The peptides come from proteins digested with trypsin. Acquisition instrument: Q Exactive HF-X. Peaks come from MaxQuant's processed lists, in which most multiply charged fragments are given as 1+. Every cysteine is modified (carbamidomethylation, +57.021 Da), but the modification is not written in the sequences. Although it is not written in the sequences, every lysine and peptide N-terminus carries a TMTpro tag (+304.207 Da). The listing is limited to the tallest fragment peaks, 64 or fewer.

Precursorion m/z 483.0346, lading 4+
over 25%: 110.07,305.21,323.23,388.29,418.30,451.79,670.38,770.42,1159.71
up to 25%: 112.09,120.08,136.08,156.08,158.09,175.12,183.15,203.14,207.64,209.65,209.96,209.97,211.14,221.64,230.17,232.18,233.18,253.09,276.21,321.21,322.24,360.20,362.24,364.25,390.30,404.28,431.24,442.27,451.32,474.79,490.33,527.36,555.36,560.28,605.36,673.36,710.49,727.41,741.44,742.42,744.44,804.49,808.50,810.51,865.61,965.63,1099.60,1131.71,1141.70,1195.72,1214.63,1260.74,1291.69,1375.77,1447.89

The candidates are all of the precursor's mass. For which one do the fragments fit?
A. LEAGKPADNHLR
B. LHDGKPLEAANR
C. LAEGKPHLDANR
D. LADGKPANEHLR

Final answer: B, LHDGKPLEAANR. b and y ions matched to peaks: 2 for A, 11 for B, 3 for C and 2 for D.

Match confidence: almost certain, 99%
Assigned peaks:
110.07 → imm(H)
418.30 → b(1)
305.21 → whole tag
770.42 → y(7)
670.38 → b(3)
1159.71 → b(5)
560.28 → y(5)
175.12 → y(1)
1131.71 → a(5)
727.41 → b(4)
673.36 → y(6)
431.24 → y(4)
555.36 → b(2)
183.15 → int(PL-CO)
390.30 → a(1)
527.36 → a(2)
741.44 → b(8)-NH3(2+)
158.09 → y(1)-NH3
211.14 → int(PL)
605.36 → int(DGK)
112.09 → imm(R-NH3)
490.33 → int(GK)
1141.70 → b(5)-H2O
742.42 → int(HDGK)
360.20 → y(3)
253.09 → int(HD)